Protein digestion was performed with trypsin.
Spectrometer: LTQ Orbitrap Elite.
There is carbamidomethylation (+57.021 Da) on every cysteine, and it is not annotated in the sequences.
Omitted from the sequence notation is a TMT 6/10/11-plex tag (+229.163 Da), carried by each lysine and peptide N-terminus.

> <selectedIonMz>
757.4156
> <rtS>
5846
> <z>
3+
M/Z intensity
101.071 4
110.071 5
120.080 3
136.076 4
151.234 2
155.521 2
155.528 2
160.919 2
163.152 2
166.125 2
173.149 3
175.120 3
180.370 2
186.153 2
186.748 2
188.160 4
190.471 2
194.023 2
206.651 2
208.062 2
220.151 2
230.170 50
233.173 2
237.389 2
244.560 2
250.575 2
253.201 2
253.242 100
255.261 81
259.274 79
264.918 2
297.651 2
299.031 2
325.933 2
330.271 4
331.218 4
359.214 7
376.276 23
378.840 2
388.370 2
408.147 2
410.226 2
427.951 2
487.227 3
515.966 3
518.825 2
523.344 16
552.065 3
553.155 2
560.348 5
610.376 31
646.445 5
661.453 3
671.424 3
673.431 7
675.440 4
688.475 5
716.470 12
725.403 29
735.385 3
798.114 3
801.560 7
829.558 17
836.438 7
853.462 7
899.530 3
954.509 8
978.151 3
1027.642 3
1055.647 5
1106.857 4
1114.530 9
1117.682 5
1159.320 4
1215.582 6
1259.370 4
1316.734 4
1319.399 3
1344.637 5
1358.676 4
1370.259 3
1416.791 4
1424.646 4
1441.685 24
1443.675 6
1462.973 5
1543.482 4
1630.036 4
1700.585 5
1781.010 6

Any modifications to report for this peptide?
None.

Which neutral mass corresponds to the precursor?
With 1.00728 as the proton mass, (m/z − 1.00728) × 3 = 2269.225 Da.

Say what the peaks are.
- 101.071: imm Q
- 120.080: imm F
- 230.170: tag ion
- 331.218: a1
- 359.214: b1
- 376.276: y1
- 523.344: y2
- 610.376: y3
- 688.475: a2
- 716.470: b2
- 725.403: y4
- 801.560: a3
- 829.558: b3
- 836.438: y5-NH3
- 853.462: y5
- 954.509: y6
- 1055.647: b5
- 1114.530: y7
- 1215.582: y8
- 1316.734: b7
- 1344.637: y9
- 1424.646: y10-NH3
- 1441.685: y10

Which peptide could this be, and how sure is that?
EKLPETCTQDSFK (very high, 99%)

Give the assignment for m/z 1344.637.
The signal at m/z 1344.637 corresponds to y9, namely the last 9 residues (ETCTQDSFK), charge 1+.

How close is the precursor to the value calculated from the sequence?
Computed m/z 757.4150, giving +0.7 ppm error.

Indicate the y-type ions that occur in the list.
y1, y2, y3, y4, y5, y6, y7, y8, y9 and y10.